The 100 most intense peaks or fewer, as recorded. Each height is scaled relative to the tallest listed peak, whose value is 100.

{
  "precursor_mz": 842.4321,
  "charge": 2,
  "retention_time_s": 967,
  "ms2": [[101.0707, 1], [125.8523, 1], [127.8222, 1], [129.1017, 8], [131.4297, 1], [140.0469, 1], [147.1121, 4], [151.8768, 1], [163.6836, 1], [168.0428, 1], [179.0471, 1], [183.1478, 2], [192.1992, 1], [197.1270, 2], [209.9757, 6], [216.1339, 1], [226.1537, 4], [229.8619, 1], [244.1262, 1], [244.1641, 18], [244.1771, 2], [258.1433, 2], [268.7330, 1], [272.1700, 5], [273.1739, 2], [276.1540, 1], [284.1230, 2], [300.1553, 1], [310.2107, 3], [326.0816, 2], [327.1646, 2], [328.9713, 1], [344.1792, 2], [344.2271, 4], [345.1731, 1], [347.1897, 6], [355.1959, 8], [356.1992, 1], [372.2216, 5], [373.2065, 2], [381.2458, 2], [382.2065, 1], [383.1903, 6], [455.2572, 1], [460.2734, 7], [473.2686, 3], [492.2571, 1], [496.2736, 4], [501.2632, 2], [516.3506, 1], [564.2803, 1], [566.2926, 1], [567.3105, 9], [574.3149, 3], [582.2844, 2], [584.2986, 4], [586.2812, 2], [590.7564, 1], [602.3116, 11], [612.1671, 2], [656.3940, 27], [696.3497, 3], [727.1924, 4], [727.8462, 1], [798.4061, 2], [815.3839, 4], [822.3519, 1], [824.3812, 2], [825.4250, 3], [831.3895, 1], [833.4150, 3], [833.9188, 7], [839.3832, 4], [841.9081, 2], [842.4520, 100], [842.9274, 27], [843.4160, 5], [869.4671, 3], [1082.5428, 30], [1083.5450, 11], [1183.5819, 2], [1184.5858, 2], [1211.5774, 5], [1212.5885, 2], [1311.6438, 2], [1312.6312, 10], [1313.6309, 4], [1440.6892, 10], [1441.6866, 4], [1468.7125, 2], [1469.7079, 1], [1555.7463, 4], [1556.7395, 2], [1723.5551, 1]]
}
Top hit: KSGVTEPAVNAEQEPK
Posterior probability: 0.99
Could also be: none in contention
Modified residues: none; Chemical formula: C71H118N20O27; Precursor mass error: +1.3 ppm; Intensity explained: 42%; Backbone bonds with an ion: 11 of 15; From protein: Neurofilament heavy polypeptide-like (LOC116292347, A0A6P8HI19); Protein positions: 91-106; Cleavage: one end was not made by the enzyme
Marked peaks: 101.07 Q immonium | 129.10 y1-18 | 147.11 y1 | 216.13 b2 | 226.15 y2-18 | 244.13 SGV internal | 244.16 y2 | 258.14 GVT internal | 344.23 a4 | 345.17 SGVT internal | 355.20 b4-17 | 356.20 b4-17 iso1 | 372.22 b4 | 373.21 y3 | 382.21 PAVN internal | 455.26 b5-18 | 473.27 b5 | 492.26 b10^2+ | 501.26 y4 | 574.31 a6 | 582.28 PAVNAE internal | 584.30 b6-18 | 602.31 b6 | 815.38 y7 | 833.42 parent-18^2+ | 833.92 parent-17^2+ | 869.47 b9 | 1082.54 y10 | 1083.55 y10 iso1 | 1183.58 b12 | 1184.59 b12 iso1 | 1211.58 y11 | 1212.59 y11 iso1 | 1311.64 b13 | 1312.63 y12 | 1313.63 y12 iso1 | 1440.69 b14 | 1441.69 b14 iso1 | 1468.71 y14 | 1469.71 y14 iso1 | 1555.75 y15 | 1556.74 y15 iso1

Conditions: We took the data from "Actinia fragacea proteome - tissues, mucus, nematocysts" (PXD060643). Sample: Actinia fragacea. SDT lysis with sonication (tissues homogenised), FASP with trypsin digestion, C18 desalting; nano-LC-MS/MS on PepMap C18 column, Q Exactive HF, positive mode, data-dependent top-15 acquisition. Sample conditions: extract: SDT buffer protein extract, trypsin digest. Digestion: trypsin. Run on Q Exactive HF.